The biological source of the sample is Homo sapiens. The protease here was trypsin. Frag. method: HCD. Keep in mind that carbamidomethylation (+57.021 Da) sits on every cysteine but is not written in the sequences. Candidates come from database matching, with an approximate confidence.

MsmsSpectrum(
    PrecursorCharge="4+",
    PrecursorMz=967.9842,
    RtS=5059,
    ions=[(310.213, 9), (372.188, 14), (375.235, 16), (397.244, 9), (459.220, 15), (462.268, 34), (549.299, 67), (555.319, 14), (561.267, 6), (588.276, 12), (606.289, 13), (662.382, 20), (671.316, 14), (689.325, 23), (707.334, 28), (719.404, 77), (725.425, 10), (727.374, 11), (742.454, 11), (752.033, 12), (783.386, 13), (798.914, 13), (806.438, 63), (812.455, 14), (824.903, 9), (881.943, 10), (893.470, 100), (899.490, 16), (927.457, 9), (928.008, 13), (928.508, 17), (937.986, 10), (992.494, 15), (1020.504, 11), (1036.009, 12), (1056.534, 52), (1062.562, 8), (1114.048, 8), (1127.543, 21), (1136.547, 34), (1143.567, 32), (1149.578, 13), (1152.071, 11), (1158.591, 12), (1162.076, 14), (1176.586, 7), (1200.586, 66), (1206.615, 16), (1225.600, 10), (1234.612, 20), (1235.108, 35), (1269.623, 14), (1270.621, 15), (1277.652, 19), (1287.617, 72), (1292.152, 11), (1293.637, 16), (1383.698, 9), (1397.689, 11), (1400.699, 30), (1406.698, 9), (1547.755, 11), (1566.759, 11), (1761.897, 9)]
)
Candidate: GSVQSFTPSPVEYHSPGLISNSPVLSGSYSSGISSLSR via the M+1 peak
Match probability: 90%
Elemental formula: C169H263N45O59 | Calculated monoisotopic mass: 3866.8963 Da | Intensity explained: 70% | Backbone bonds with an ion: 19 of 37 | Protein match: Dedicator of cytokinesis protein 4 (DOCK4, Q8N1I0) | Residues: 1819-1856 | Residues whose order the peaks leave open: G1-Q4, P8-I19, N21-S22, P23-V24, L36-R38
Assigned peaks: y3 at 375.235; y4 at 462.268; y5 at 549.299; y6 at 662.382; y7 at 719.404; y8 at 806.438; y9 at 893.470; y10 at 1056.534; y11 at 1143.567; y12 at 1200.586; y13 at 1287.617; y14 at 1400.699; y16(2+) at 798.914; b4 at 372.188; b5 at 459.220; b6 at 606.289; b7 at 707.334; b19(2+) at 992.494; b20(2+) at 1036.009; b22(2+) at 1136.547; b24(2+) at 1234.612; b28(2+) at 1406.698; b6-H2O at 588.276; b7-H2O at 689.325; b22-H2O(2+) at 1127.543; b24-H2O(2+) at 1225.600; b28-H2O(2+) at 1397.689; int PVL at 310.213; int SPVL at 397.244; b24(2+) iso1 at 1235.108